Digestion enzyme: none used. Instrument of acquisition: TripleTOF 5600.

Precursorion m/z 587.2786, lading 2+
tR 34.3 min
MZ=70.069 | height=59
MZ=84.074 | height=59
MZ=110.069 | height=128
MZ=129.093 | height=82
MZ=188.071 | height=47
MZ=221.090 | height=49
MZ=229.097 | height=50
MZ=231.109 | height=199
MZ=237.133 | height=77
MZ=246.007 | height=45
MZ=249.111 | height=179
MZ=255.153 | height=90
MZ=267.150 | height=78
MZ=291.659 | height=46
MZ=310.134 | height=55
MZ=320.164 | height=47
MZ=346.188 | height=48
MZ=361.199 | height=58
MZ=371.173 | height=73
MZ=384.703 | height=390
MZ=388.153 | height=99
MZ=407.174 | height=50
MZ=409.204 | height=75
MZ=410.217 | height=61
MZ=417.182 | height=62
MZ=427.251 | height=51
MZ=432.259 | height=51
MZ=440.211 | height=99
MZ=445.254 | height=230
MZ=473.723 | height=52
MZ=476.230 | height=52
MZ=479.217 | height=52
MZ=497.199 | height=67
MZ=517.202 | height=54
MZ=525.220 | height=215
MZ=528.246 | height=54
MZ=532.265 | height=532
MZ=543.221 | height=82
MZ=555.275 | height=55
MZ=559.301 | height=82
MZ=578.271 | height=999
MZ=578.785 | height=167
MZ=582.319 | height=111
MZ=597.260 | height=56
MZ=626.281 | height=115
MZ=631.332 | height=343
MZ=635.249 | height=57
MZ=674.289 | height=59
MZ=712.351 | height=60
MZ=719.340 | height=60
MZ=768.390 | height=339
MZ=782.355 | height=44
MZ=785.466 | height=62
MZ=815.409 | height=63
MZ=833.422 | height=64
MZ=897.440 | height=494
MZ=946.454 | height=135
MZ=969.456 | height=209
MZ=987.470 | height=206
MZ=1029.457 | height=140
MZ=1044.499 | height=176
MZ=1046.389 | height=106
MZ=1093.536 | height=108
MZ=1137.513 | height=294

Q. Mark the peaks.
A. 361.199 (y2), 532.265 (y4), 631.332 (y5), 768.390 (y6), 384.703 (y6^2), 897.440 (y7), 1044.499 (y8), 543.221 (b4), 407.174 (b7^2), 969.456 (b8), 440.211 (y7-18^2), 388.153 (b3-18), 476.230 (b8-18^2), 578.271 (p-18^2), 237.133 (int. HV), 110.069 (Imm-H)

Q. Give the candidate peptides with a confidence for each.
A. EFEHVNGRW
Match confidence: confident